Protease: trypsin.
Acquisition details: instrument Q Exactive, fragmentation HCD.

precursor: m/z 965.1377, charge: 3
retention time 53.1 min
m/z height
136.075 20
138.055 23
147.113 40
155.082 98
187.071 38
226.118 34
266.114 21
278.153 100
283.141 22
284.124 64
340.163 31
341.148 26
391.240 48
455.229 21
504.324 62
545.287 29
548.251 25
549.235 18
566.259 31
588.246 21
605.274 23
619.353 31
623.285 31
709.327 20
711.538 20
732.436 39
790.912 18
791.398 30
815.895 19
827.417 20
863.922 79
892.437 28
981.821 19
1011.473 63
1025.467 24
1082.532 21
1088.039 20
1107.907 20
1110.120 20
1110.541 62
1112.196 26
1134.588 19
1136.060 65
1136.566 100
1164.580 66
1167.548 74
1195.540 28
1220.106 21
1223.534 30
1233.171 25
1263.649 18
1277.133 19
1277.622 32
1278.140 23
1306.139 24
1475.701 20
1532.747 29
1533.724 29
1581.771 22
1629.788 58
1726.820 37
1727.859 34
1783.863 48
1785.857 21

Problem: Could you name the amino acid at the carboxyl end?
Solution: Lysine [K].

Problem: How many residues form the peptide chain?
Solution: It has 28 residues.

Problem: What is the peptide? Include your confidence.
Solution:
1) GPEGPQGPPGHVGPPGPDEC(cam)EILDIIMK - 0.99

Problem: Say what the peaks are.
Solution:
ion	m/z
y1	147.113
b2	155.082
EG internal	187.071
PQ internal	226.118
b3-H2O	266.114
y2	278.153
GPQ internal	283.141
b3	284.124
GPQG internal	340.163
b4	341.148
y3	391.240
y4	504.324
PPGHVG internal	545.287
b6-H2O	548.251
b6-NH3	549.235
b6	566.259
b7-H2O	605.274
y5	619.353
b7	623.285
y6	732.436
b18²⁺	815.895
y15²⁺	863.922
y16²⁺	892.437
b11	1011.473
b12	1110.541
y9	1134.588
y21²⁺	1136.060
y21²⁺ isotope	1136.566
y22²⁺	1164.580
b13	1167.548
b24²⁺	1195.540
y23-NH3²⁺	1220.106
y10	1263.649
y24²⁺	1277.133
y12	1475.701
y13	1532.747
y14	1629.788
y15	1726.820
y16	1783.863

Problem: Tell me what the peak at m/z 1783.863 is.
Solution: m/z 1783.863 is assigned as y16, that is, the last 16 residues (GPPGPDECEILDIIMK), charge 1+.

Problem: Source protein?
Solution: Collagen alpha-1(VI) chain (Col6a1, Q04857), residues 574 to 601.

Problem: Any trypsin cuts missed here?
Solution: None were missed.

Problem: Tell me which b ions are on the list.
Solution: b2, b3, b4, b6, b7, b11, b12, b13, b18 and b24.